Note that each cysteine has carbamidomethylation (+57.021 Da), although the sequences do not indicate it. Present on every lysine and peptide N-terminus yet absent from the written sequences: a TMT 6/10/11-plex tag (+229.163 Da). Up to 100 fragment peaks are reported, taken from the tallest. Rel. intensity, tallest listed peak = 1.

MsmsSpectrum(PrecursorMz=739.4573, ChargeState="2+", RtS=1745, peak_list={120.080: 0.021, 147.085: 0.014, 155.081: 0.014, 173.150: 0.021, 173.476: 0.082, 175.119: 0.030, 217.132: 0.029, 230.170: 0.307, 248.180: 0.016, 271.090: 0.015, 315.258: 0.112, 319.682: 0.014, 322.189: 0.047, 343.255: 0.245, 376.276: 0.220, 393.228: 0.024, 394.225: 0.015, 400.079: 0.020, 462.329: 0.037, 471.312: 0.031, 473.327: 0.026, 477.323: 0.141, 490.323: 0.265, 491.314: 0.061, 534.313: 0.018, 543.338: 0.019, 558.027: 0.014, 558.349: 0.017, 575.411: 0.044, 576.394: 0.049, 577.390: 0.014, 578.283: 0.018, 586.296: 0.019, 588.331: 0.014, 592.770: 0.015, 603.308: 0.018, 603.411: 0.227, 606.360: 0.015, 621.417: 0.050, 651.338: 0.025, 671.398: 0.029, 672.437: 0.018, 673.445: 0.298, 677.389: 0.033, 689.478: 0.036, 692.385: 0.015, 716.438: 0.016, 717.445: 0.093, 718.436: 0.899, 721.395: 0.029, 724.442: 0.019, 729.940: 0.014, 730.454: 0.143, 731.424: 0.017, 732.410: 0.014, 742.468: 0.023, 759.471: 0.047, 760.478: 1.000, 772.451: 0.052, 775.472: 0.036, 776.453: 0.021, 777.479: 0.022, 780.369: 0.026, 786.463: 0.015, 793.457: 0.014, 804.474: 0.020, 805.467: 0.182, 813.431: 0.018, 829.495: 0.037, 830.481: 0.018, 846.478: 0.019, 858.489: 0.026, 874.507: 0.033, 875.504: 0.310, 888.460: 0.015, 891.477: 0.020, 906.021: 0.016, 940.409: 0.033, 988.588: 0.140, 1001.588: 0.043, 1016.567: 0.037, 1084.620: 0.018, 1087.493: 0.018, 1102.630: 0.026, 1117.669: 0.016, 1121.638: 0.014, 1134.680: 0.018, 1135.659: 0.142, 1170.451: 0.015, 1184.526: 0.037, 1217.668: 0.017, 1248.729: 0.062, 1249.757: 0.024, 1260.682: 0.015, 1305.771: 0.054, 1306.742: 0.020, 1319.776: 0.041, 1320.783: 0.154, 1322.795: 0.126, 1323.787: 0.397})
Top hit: LFLN[Deamidated]SPVTK, 0.99
Mods: deamidation on N4 | Precursor mass error: +2.9 ppm | Share of listed intensity explained: 65% | Cleavages seen: 8 of 8 | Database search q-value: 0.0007 | Measured neutral mass: 1476.900 Da
Assignments:
mz,ion
120.080,F immonium
230.170,whole tag
315.258,a1+
343.255,b1+
376.276,y1+
462.329,a2+
477.323,y2+
490.323,b2+
575.411,a3+
576.394,y3+
603.411,b3+
673.445,y4+
718.436,b4+
730.454,parent-H2O++
742.468,y5-H2O+
760.478,y5+
805.467,b5+
875.504,y6+
988.588,y7+
1001.588,b7+
1084.620,b8-H2O+
1102.630,b8+
1135.659,y8+

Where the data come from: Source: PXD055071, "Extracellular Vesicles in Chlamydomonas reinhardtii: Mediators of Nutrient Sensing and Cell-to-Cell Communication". Organism(s): Chlamydomonas reinhardtii. Conditions of this sample: material: extracellular vesicles from culture medium. Protease used: trypsin. Data were collected with HCD fragmentation on Orbitrap Fusion.